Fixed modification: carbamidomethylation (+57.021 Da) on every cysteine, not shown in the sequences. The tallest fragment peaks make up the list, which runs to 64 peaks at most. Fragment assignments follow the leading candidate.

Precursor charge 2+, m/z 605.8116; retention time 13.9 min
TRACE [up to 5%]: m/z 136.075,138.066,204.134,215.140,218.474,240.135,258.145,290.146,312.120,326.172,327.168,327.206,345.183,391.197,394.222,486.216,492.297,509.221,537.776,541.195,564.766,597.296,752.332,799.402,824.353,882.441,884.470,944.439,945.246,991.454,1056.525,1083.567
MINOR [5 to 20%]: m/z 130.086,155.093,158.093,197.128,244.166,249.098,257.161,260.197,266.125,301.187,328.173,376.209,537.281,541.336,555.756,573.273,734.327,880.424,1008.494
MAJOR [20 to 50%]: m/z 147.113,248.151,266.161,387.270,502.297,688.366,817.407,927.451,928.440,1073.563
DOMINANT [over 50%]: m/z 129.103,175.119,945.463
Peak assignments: y1-NH3 = 158.093 | y1 = 175.119 | b2-H2O = 248.151 | y2-NH3 = 257.161 | b2 = 266.161 | b3-H2O = 376.209 | y3 = 387.270 | b3 = 394.222 | y4 = 502.297 | y9²⁺ = 537.281 | parent-NH3²⁺ = 597.296 | y6 = 688.366 | y7-H2O = 799.402 | y7 = 817.407 | b7 = 824.353 | y8-H2O = 927.451 | y8-NH3 = 928.440 | y8 = 945.463 | y9-NH3 = 1056.525 | y9 = 1073.563
Candidates, best first:
- HKQEADDIVR (99%)
Calculated mass: 1209.6102 Da | Precursor error: -1.3 ppm | Explained intensity: 59% | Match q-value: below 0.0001 | Protein match: Laminin subunit gamma-1 (Lamc1, P02468) | Position in protein: 1188-1197 | Taxon: Mus musculus

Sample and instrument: Species sampled: Mus musculus. The sample: material: prostate; treatment: untreated; time: 8 weeks. The digesting enzyme was trypsin. Fragment spectra were generated by HCD and measured on Q Exactive.